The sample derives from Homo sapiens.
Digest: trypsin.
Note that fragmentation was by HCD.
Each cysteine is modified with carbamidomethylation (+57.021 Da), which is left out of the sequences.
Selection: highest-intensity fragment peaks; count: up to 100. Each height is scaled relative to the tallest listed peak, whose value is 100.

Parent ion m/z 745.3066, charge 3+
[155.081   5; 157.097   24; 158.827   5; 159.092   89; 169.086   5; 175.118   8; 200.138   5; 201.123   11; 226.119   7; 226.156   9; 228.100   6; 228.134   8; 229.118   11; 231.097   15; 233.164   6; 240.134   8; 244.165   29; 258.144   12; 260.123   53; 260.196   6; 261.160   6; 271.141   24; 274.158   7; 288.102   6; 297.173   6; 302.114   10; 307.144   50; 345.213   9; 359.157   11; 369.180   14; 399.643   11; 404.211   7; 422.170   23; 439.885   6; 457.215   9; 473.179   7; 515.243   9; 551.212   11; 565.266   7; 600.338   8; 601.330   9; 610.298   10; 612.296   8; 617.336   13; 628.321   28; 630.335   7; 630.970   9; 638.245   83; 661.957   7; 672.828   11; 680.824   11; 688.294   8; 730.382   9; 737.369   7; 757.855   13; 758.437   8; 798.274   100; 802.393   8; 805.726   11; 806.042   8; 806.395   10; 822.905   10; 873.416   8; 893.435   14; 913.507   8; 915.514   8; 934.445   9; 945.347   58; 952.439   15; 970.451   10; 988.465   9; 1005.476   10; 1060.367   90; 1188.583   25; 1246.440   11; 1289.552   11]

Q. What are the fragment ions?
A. 307.144 [y2 +CK], 422.170 [y3 +D], 551.212 [y4 +E], 638.245 [y5 +S], 798.274 [y6 +C], 399.643 [y6++], 945.347 [y7 +F], 473.179 [y7++], 1060.367 [y8 +D], 1246.440 [y9 +W], 157.097 [b2 +GV], 258.144 [b3 +T], 515.243 [b5 +EQ], 628.321 [b6 +L], 988.465 [b10], 1289.552 [b12 +WD], 240.134 [b3-H2O], 369.180 [b4-H2O], 970.451 [b10-H2O], 600.338 [a6], 201.123 [int(VT)], 229.118 [int(LD)], 231.097 [int(TE)], 302.114 [int(WD)], 359.157 [int(TEQ)], 159.092 [immonium W]

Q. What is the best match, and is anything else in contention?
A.
* GVTEQLDGSTWDFCSEDCK: very high

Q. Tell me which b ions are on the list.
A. b2, b3, b5, b6, b10 and b12.

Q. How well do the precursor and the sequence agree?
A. The calculated m/z comes out at 745.3053, for an error of +1.8 ppm.

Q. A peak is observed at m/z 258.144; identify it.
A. The annotation at m/z 258.144 is b3, which stands for the first 3 residues (GVT), charge 1+.